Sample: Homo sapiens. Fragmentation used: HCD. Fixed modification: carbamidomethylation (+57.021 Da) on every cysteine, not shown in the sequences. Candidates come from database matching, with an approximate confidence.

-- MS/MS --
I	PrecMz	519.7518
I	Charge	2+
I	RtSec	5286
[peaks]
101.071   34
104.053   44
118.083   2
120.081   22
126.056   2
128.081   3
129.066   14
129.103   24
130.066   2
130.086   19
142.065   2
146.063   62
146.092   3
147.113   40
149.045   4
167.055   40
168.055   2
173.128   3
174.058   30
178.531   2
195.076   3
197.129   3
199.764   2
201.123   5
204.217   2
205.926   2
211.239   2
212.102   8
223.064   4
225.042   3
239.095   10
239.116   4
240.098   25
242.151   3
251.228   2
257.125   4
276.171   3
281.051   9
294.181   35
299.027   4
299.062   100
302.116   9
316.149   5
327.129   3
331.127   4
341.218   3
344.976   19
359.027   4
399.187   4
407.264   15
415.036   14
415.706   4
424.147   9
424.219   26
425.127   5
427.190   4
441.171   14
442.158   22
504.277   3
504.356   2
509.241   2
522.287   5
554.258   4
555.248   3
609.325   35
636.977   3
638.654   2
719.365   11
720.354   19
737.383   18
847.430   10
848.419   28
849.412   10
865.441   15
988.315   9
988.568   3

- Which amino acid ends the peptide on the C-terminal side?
  K = lysine.

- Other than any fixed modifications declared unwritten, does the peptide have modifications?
  Yes, the peptide is modified: acetylation on the N-terminus.

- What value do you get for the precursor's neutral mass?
  It comes to 1037.489 Da, via (m/z − 1.00728) × 2.

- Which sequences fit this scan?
  [Acetyl]-MQQSDLFK
Conf.: 99%

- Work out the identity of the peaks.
  101.071  imm(Q)
104.053  imm(M)
120.081  imm(F)
129.103  y1-H2O+
130.086  y1-NH3+
146.063  a1+
147.113  y1+
174.058  b1+
257.125  int QQ
276.171  y2-H2O+
294.181  y2+
302.116  b2+
316.149  int SDL
331.127  int QSD
407.264  y3+
424.219  y7-H2O++
504.277  y4-H2O+
522.287  y4+
609.325  y5+
719.365  y6-H2O+
720.354  y6-NH3+
737.383  y6+
847.430  y7-H2O+
848.419  y7-NH3+
865.441  y7+